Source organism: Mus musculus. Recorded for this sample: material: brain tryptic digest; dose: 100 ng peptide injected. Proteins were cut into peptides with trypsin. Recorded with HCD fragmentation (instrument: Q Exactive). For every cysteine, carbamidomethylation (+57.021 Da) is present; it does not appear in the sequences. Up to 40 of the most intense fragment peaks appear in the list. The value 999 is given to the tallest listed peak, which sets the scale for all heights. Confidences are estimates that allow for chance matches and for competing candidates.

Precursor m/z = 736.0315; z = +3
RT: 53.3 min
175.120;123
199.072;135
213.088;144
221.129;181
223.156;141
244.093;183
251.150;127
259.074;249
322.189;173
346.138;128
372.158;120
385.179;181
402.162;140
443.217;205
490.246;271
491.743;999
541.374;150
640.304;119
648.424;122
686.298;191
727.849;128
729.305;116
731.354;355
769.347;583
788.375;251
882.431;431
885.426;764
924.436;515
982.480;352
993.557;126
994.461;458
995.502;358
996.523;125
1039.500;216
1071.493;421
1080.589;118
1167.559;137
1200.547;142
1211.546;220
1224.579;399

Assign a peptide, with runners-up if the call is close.
HISSSQELLGDGPPGPGSPMSR
Est. probability: 0.99

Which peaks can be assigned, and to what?
y1+ (175.120) | a2+ (223.156) | b2+ (251.150) | b7++ (385.179) | y9++ (443.217) | y4+ (490.246) | y10++ (491.743) | b6+ (640.304) | y7+ (731.354) | b7+ (769.347) | y8+ (788.375) | b8+ (882.431) | y9+ (885.426) | y10+ (982.480) | b9+ (995.502) | y11+ (1039.500) | b11+ (1167.559) | y13+ (1211.546) | b12+ (1224.579)

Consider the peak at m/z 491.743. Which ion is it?
m/z 491.743 is labelled y10++, which refers to the last 10 residues (PPGPGSPMSR), charge 2+.